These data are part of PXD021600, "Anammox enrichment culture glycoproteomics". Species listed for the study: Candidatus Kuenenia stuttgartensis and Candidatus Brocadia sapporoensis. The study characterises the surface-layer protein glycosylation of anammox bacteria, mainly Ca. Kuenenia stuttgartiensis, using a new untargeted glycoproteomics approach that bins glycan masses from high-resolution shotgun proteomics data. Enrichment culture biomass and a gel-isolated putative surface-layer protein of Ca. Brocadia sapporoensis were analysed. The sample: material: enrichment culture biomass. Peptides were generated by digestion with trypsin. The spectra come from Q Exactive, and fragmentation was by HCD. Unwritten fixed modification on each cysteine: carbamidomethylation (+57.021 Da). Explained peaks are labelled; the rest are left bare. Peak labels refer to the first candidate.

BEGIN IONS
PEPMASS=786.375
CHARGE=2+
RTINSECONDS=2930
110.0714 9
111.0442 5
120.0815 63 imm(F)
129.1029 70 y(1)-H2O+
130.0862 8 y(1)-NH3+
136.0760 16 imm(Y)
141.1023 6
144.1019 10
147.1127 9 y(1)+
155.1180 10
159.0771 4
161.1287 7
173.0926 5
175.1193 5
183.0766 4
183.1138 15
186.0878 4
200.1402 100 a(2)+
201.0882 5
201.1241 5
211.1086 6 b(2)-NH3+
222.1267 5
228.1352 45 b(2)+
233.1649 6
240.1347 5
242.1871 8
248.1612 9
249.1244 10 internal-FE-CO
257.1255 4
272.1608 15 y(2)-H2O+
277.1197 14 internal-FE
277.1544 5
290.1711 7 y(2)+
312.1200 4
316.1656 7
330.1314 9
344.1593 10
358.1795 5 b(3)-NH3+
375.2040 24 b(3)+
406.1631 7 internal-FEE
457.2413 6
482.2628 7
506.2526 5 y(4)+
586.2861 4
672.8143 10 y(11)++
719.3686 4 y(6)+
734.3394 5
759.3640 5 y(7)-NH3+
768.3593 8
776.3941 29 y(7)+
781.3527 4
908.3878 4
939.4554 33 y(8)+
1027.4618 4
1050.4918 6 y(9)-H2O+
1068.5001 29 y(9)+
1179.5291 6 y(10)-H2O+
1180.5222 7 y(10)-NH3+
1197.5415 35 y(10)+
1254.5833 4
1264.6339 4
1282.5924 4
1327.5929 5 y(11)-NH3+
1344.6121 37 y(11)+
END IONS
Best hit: NLFEEYGGRSEE(me)K
ID confidence: 0.90
Mods: methylation on E12
Calculated monoisotopic mass: 1570.7264 Da
Share of listed intensity explained: 74%
Backbone bonds with an ion: 9 of 12
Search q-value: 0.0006
Species: Kuenenia stuttgartiensis
Order not fixed by the main ion series: N1-L2, G8-R9, S10-E11